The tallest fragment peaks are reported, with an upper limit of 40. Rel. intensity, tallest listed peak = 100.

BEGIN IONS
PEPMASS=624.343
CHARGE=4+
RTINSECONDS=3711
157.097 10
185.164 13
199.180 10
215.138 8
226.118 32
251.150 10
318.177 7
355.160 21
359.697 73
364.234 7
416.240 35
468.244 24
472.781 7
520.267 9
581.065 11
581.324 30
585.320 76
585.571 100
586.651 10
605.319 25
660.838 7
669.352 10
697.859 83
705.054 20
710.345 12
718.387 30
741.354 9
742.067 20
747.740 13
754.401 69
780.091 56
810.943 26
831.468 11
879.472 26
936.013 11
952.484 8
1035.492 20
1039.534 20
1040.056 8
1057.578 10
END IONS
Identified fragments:
585.571 → y23++++ iso1
697.859 → y15++
585.320 → y23++++
754.401 → y16++
780.091 → y23+++
226.118 → internal PQ
718.387 → internal PQEIIH
581.324 → internal PQEII
810.943 → y17++
879.472 → y18++
605.319 → y13++
468.244 → internal PQEI
355.160 → internal PQE
1039.534 → y11
705.054 → y21+++
747.740 → y22+++
936.013 → y19++
157.097 → b2
251.150 → internal IH
586.651 → y18+++
669.352 → y14++
520.267 → y11++
318.177 → y3
660.838 → y14-NH3++
364.234 → internal IIH
Best hit: GVPQEIIHLIGQGISAH(cam)VAGAAGNK
Confidence: moderate, 65%
Other contenders: none close

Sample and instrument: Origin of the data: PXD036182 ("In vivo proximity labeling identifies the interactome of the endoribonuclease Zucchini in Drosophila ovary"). The sample under study is from Drosophila melanogaster. Experimental condition: material: ovary; genotype: transgenic Zucchini-TurboID; treatment: bait: Zucchini-TurboID; extract: streptavidin-enriched biotinylated peptides. The peptides come from proteins digested with trypsin. Fragmentation was carried out by HCD, with Orbitrap Eclipse as the instrument.